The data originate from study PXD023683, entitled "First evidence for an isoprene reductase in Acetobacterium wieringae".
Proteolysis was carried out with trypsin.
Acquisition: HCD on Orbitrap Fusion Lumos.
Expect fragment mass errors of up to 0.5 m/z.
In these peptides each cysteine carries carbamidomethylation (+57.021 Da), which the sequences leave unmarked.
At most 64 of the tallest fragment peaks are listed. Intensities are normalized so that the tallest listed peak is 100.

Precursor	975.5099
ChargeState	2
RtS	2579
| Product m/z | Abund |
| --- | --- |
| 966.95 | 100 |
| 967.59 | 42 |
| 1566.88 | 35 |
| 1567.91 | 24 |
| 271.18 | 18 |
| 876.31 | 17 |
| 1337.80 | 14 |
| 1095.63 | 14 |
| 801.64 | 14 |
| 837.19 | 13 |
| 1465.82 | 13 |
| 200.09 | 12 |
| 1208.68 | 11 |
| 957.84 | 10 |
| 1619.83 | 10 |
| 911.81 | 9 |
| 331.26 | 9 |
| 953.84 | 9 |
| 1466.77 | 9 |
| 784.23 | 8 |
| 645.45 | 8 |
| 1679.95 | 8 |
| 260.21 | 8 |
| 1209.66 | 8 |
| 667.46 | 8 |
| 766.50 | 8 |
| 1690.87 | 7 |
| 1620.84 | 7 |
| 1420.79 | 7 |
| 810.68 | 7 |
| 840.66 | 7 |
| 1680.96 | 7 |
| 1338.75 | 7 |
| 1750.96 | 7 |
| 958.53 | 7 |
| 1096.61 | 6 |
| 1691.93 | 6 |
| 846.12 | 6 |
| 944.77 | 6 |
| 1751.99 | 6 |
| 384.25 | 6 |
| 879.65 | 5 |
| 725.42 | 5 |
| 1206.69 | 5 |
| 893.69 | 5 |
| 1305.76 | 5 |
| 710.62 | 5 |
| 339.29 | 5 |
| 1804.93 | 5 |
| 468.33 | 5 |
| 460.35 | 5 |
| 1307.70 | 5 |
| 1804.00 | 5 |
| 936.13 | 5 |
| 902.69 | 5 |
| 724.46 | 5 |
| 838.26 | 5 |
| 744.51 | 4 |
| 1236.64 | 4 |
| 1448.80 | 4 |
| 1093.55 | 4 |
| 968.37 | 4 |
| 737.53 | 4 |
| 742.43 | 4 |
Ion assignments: 966.95: prec-H2O++, 1566.88: y15, 1567.91: y15 M+1, 271.18: b3, 876.31: y17++, 1337.80: y13, 1095.63: y11, 1465.82: y14, 200.09: b2, 1208.68: y12, 1619.83: b16, 911.81: y18++, 331.26: y3, 1466.77: y14 M+1, 784.23: y15++, 645.45: y7, 1679.95: y16, 260.21: y2, 1209.66: y12 M+1, 1690.87: b17, 1620.84: b16 M+1, 1680.96: y16 M+1, 1338.75: y13 M+1, 1750.96: y17, 1096.61: y11 M+1, 1691.93: b17 M+1, 1751.99: y17 M+1, 384.25: b4, 725.42: b7-NH3, 1206.69: b11, 1305.76: b12, 468.33: b5-NH3, 460.35: y4, 724.46: b7-H2O, 744.51: y8, 1448.80: y14-NH3, 1093.55: b10, 742.43: b7
Possible identities: {"QAAITQEISEIVGGAEALK, carrying a sodium ion in place of a proton (+21.982 Da) at an undetermined site": "90%"}